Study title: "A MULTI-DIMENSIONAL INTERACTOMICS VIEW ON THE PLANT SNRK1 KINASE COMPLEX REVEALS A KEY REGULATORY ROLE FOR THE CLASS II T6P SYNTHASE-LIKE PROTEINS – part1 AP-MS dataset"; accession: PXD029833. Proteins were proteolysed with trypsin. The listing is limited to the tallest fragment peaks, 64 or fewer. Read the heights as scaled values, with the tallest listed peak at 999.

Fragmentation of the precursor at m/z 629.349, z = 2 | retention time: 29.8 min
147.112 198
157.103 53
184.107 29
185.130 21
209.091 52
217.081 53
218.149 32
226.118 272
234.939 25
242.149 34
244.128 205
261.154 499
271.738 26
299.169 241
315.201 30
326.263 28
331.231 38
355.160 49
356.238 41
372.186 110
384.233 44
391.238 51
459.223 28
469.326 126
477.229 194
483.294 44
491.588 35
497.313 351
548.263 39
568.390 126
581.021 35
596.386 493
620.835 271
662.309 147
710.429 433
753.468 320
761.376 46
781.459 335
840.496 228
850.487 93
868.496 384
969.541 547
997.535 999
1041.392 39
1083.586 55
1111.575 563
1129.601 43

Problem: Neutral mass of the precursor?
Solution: Neutral mass = 2 × (m/z − 1.00728) = 1256.683 Da.

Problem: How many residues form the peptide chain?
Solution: Peptide length = 12 residues.

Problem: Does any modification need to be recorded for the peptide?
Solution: No reportable modification.

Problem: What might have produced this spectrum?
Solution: RAGVIVNASENK
Probability: 0.99
Next best: none in contention

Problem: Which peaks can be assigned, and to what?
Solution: b10 997.535; b11 1111.575; a10 969.541; y2 261.154; b6 596.386; b7 710.429; b9 868.496; b5 497.313; b8 781.459; a8 753.468; parent-NH3²⁺ 620.835; a9 840.496; y2-NH3 244.128; y1 147.112; y4 477.229; y6 662.309; a5 469.326; a6 568.390; y3-H2O 372.186; b9-H2O 850.487; y11-H2O 1083.586; int(SE) 217.081; b8²⁺ 391.238; y7 761.376; b4 384.233; a4 356.238; y5 548.263; y4-H2O 459.223

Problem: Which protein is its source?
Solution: DNA-damage-repair/toleration protein 111 (DRT111, P42698), residues 252 to 263 (other genes whose proteins hold it: 2).

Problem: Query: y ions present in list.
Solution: y1, y2, y4, y5, y6 and y7.